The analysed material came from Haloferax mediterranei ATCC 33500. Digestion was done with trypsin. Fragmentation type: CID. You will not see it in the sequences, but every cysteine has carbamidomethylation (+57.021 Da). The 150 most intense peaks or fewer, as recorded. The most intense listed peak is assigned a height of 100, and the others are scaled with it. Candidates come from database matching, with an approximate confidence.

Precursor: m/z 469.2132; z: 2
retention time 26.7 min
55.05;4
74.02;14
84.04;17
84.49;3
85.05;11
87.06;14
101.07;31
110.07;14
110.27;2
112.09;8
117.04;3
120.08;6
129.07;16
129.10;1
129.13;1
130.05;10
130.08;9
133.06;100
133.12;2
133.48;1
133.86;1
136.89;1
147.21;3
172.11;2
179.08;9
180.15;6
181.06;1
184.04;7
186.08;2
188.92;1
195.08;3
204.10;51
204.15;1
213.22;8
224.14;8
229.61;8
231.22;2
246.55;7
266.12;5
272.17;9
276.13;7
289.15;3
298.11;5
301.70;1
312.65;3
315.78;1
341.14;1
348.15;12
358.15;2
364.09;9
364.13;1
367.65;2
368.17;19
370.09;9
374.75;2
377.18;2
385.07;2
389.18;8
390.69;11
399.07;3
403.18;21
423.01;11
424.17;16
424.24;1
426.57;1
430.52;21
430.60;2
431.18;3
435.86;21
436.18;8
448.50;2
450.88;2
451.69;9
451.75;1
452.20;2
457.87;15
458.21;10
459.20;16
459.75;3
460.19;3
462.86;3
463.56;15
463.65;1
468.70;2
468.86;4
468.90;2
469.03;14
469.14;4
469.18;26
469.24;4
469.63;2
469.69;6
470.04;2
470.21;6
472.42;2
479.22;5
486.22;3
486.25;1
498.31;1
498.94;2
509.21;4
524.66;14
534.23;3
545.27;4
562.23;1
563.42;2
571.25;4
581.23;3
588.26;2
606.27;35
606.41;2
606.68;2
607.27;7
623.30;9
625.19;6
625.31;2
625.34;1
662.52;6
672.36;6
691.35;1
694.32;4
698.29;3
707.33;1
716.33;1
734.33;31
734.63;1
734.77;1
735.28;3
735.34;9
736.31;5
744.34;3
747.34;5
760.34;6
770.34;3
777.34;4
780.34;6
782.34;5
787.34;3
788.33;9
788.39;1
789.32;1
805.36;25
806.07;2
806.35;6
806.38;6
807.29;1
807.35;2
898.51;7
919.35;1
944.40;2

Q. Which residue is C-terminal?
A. Residue: asparagine (N).

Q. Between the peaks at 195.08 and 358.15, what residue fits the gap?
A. Observed difference: 163.07. Matching residue: tyrosine (Y). Residue mass: 163.06.

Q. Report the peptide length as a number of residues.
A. Residues: 8.

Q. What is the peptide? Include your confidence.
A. HGYTFQAN
Estimated confidence: 95%
Alternative assignments: none

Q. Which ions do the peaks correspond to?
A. 133.06 is y_1; 204.10 is y_2; 479.22 is y_4; 195.08 is b_2; 358.15 is b_3; 459.20 is b_4; 606.27 is b_5; 734.33 is b_6; 805.36 is b_7; 403.18 is b_7++; 782.34 is y_7-H2O; 588.26 is b_5-H2O; 787.34 is b_7-H2O; 788.33 is b_7-NH3; 377.18 is int. TFQ; 84.04 is immonium Q-NH3; 87.06 is immonium N; 101.07 is immonium Q; 110.07 is immonium H; 120.08 is immonium F; 607.27 is b_5 isotope

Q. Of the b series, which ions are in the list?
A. b2, b3, b4, b5, b6 and b7.